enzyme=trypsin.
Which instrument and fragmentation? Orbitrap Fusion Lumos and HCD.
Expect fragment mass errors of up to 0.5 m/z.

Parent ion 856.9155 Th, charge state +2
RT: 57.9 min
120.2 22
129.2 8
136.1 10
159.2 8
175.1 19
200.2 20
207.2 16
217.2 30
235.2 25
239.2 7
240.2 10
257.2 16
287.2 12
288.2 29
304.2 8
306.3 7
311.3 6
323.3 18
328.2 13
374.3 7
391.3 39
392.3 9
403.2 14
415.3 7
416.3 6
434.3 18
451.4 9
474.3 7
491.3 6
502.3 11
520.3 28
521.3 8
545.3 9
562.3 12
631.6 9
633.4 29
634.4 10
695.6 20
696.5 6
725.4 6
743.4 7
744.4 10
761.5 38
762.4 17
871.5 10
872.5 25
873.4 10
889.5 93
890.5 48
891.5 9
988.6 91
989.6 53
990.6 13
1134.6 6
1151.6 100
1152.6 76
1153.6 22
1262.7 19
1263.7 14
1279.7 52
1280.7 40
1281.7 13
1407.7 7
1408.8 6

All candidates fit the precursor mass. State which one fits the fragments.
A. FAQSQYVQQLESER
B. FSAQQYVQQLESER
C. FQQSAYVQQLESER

Answer: B

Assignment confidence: very high, 99%
Annotated peaks:
136.1 → imm Y
175.1 → y1
207.2 → a2
217.2 → b2-H2O
235.2 → b2
287.2 → y2-NH3
288.2 → b3-H2O
304.2 → y2
306.3 → b3
374.3 → y3-NH3
391.3 → y3
392.3 → y3 M+1
434.3 → b4
502.3 → y4-H2O
520.3 → y4
521.3 → y4 M+1
545.3 → b5-NH3
562.3 → b5
631.6 → y10-H2O++
633.4 → y5
634.4 → y5 M+1
695.6 → y11-H2O++
725.4 → b6
743.4 → y6-H2O
744.4 → y6-NH3
761.5 → y6
762.4 → y6 M+1
871.5 → y7-H2O
872.5 → y7-NH3
873.4 → y7-NH3 M+1
889.5 → y7
890.5 → y7 M+1
988.6 → y8
989.6 → y8 M+1
1134.6 → y9-NH3
1151.6 → y9
1152.6 → y9 M+1
1262.7 → y10-NH3
1263.7 → y10-NH3 M+1
1279.7 → y10
1280.7 → y10 M+1
1407.7 → y11
1408.8 → y11 M+1